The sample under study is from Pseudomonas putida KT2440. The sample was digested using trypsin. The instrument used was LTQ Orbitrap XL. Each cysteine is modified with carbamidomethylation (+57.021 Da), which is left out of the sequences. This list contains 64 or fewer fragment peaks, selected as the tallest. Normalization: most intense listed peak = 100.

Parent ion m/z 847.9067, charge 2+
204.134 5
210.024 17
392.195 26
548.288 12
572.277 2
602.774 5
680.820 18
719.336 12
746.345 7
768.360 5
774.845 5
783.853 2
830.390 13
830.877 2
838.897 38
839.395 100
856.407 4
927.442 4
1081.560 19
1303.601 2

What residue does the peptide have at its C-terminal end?
That is lysine (K).

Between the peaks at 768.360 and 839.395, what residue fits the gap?
Taking the difference yields 71.035, in agreement with alanine (A), residue mass 71.037.

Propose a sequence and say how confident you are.
1. QRGTEFHAGYGVGMGK | 0.99

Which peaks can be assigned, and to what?
mz,ion
204.134,y2
392.195,y4
548.288,y6
572.277,b5
602.774,b11++
680.820,b13++
719.336,b6
746.345,b14++
768.360,y8
774.845,b15++
838.897,prec-H2O++
839.395,y9
856.407,b7
927.442,b8
1303.601,b12

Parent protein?
Large ribosomal subunit protein bL27 (rpmA, Q88Q09), residues 40 to 55.

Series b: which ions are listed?
b5, b6, b7, b8, b11, b12, b13, b14 and b15.